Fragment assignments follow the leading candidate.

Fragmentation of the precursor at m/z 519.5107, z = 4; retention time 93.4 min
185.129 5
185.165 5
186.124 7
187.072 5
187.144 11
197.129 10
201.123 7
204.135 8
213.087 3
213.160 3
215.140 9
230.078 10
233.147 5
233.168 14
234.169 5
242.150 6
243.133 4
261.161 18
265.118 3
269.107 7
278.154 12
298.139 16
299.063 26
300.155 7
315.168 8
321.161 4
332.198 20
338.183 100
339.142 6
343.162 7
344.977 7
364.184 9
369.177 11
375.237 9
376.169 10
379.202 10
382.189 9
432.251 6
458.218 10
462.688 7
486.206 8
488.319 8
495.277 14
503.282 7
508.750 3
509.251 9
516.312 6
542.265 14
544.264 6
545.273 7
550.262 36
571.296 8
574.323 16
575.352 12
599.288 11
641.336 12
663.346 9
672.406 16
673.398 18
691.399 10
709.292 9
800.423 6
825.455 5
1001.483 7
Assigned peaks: 338.183 y2 +YR, 550.262 y4 +PD, 663.346 y5 +I, 1001.483 y8 +SNH, 230.078 b2 +ND, 343.162 b3 +I, 321.161 y2-NH3, 315.168 a3, 242.150 internal GLA, 300.155 internal IEG, 339.142 internal SNH
Best candidate: NDIEGLATLFSNHIPDYR [fairly confident]
Calculated monoisotopic mass: 2074.0120 Da | Precursor mass error: +0.8 ppm | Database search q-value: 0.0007 | Observed mass: 2074.014 Da | Residues whose order the peaks leave open: N1-D2, E4-F10, S11-H13, P15-D16, Y17-R18
Likely also present: FLAVPAEALVYTMK/3 at m/z 518.29, with 261.161 b2, 278.154 y2, 332.198 b3, 379.202 y3, 542.265 y4, 641.336 y5, 825.455 y7

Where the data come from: Sample details: organism: Escherichia coli prey with Bdellovibrio bacteriovorus predator; strain: B. bacteriovorus HD100 Δbd0875 on E. coli S17-1; material: empty bdelloplasts enriched by Percoll gradient; genotype: predator deletion of bd0875 (MIDAS adhesin). Protease used: trypsin. MS2 spectra: HCD, acquired on Q Exactive.